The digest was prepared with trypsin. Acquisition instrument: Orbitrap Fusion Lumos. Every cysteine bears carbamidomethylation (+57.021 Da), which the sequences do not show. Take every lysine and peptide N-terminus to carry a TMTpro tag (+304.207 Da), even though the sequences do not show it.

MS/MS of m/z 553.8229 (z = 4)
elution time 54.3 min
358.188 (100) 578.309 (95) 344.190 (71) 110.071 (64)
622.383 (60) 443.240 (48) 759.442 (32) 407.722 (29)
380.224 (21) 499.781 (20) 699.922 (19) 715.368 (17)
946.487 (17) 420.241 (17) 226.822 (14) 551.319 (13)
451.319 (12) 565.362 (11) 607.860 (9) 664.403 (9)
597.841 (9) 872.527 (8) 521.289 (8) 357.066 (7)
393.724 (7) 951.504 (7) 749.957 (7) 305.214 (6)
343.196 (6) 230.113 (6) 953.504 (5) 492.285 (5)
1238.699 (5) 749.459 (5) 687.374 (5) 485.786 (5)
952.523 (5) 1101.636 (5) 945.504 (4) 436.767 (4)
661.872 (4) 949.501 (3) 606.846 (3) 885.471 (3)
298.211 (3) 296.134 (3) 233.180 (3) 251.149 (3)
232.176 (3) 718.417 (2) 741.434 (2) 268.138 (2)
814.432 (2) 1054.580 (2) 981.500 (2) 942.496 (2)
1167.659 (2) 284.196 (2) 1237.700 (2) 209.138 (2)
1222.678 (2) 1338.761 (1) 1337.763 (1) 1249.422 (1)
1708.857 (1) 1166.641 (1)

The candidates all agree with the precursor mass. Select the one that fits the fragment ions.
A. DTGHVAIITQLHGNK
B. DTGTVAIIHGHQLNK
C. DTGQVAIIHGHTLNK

Candidate A. Counting the matched b and y ions gives 24 for A, 6 for B and 5 for C.

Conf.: confident
Fragment matches: 451.319 y1, 565.362 y2, 622.383 y3, 759.442 y4, 380.224 y4^2, 872.527 y5, 436.767 y5^2, 1101.636 y7, 551.319 y7^2, 607.860 y8^2, 664.403 y9^2, 699.922 y10^2, 749.459 y11^2, 420.241 b1, 521.289 b2, 578.309 b3, 715.368 b4, 358.188 b4^2, 814.432 b5, 407.722 b5^2, 885.471 b6, 443.240 b6^2, 499.781 b7^2, 606.846 b9^2, 741.434 y4-H2O, 492.285 y6-NH3^2, 597.841 b9-H2O^2, 661.872 b10-H2O^2, 718.417 b11-H2O^2, 687.374 a4, 230.113 TQ internal, 251.149 LH internal, 284.196 VAI internal, 296.134 TGH internal, 298.211 AII internal, 343.196 ITQ internal, 110.071 imm H, 305.214 whole tag, 749.957 y11^2 M+1